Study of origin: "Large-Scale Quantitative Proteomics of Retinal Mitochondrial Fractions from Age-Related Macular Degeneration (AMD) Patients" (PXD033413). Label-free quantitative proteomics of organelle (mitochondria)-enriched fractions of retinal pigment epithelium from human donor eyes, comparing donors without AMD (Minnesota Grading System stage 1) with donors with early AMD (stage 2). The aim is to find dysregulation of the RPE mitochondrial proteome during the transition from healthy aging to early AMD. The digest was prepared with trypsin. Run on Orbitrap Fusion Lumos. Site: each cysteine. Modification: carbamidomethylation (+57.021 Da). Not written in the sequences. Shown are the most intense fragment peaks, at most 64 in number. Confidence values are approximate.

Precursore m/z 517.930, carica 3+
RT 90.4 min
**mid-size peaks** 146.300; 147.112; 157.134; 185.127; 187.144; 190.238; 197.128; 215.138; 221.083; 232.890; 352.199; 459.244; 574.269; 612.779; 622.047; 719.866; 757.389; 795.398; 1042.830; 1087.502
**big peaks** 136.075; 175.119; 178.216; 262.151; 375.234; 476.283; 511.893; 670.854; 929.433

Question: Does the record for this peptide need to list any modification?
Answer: Yes, deamidation on N7.

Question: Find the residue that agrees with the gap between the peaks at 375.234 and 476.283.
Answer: The residue mass of threonine (T) is 101.048, which matches the gap of 101.049.

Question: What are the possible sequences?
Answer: LTIHYEN[Deamidated]GFTISR - 95%

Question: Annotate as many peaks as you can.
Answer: 175.119 = y1+, 262.151 = y2+, 375.234 = y3+, 476.283 = y4+, 795.398 = y7+, 1087.502 = y9+, 612.779 = y10++, 215.138 = b2+, 757.389 = b6+, 929.433 = b8+, 197.128 = b2-H2O+, 187.144 = a2+, 352.199 = internal TIH, 136.075 = imm Y